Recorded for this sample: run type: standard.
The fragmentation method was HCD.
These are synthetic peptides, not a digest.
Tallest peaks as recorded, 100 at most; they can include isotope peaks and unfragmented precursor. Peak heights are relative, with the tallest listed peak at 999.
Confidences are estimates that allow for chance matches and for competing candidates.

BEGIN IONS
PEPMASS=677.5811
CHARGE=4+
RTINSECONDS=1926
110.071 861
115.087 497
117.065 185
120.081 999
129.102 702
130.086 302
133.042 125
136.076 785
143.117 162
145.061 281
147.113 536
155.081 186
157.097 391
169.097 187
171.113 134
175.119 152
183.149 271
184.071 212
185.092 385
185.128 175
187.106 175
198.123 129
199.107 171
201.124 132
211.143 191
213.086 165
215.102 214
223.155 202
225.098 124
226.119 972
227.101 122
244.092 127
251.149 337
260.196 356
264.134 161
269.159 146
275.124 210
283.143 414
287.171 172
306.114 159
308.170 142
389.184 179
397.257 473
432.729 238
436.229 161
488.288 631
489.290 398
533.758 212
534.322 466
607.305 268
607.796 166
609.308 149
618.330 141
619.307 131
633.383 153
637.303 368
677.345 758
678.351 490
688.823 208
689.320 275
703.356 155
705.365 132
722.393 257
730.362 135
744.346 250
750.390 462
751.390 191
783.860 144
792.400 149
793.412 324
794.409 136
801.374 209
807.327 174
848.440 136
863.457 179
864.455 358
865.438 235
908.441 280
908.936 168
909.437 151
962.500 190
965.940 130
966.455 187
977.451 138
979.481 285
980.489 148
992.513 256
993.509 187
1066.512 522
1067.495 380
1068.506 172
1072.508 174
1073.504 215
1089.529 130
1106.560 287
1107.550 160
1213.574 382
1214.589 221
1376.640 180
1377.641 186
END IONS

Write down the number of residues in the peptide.
A total of 24 residues.

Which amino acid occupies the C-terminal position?
K = lysine.

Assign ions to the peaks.
y1 +K at 147.11, y2 +I at 260.20, y3 +H at 397.26, y4 +H at 534.32, y5 +V at 633.38, y6 +C[+57.0215] at 793.41, y7 +A at 864.46, y7^2+ at 432.73, y8 +D at 979.48, y9 +S at 1066.51, y9^2+ at 533.76, y10 +F at 1213.57, y11 +Y at 1376.64, y11^2+ at 688.82, y13^2+ +PQ at 801.37, b2 +GS at 145.06, b7 at 637.30, b8 +I at 750.39, b10 +IE at 992.51, b11 +N at 1106.56, y1-H2O at 129.10, y1-NH3 at 130.09, y12-NH3^2+ at 744.35, b3-H2O at 184.07, b11-NH3 at 1089.53, a2 at 117.07, a7 at 609.31, a8 at 722.39, int GL-CO at 143.12, int GL at 171.11, int PQ-CO at 198.12, int HI-CO at 223.16, int PQ at 226.12, int EN at 244.09, int HI at 251.15, int HH at 275.12, int GHI at 308.17, int PQY at 389.18, int LQGH at 436.23, Imm-H at 110.07, Imm-F at 120.08, Imm-C(cam) at 133.04, Imm-Y at 136.08, y11^2+ isotope at 689.32, b8 isotope at 751.39, y6 isotope at 794.41, y8 isotope at 980.49, b10 isotope at 993.51, y11 isotope at 1377.64

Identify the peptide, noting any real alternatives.
1. GSGLQGHIIENPQYFSDAC[+57.0215]VHHIK, probability 0.99

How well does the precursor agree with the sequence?
The deviation from the calculated m/z of 677.5816 is -0.7 ppm.